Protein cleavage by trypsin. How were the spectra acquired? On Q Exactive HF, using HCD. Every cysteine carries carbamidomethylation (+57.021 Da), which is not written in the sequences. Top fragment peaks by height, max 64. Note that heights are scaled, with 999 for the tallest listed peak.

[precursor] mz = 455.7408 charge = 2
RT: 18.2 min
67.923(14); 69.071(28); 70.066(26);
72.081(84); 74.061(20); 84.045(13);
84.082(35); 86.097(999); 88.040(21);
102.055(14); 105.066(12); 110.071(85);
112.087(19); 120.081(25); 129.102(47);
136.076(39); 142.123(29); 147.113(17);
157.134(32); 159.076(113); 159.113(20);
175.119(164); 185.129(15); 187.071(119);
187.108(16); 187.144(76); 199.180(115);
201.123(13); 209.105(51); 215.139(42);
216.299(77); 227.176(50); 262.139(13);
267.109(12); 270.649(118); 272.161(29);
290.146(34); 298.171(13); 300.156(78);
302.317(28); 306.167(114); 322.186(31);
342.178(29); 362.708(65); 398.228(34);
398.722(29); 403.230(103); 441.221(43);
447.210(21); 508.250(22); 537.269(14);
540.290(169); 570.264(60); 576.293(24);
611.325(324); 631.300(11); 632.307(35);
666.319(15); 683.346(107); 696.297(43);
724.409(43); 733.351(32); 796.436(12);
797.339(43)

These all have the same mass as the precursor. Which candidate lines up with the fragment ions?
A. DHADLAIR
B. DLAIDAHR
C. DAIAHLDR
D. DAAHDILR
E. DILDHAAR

Answer: C
How many b and y ions match? 2 for A, 5 for B, 13 for C, 5 for D and 2 for E.

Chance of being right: 99%
Ions assigned: y1 at 175.119, y2 at 290.146, y3 at 403.230, y4 at 540.290, y4 2+ at 270.649, y5 at 611.325, y5 2+ at 306.167, y6 at 724.409, y6 2+ at 362.708, y7 2+ at 398.228, b2 at 187.071, b3 at 300.156, b5 at 508.250, a1 at 88.040, a2 at 159.076, a3 at 272.161, internal-AI-CO at 157.134, internal-AI at 185.129, internal-AH at 209.105, internal-IAH at 322.186, imm(L/I) at 86.097, imm(H) at 110.071, imm(R-NH3) at 112.087
Probable co-eluting peptide: LLLEHER, 2+, precursor 455.26. Ions: b2 at 227.176, y3 at 441.221, y4 at 570.264, y5 at 683.346, y6 at 796.436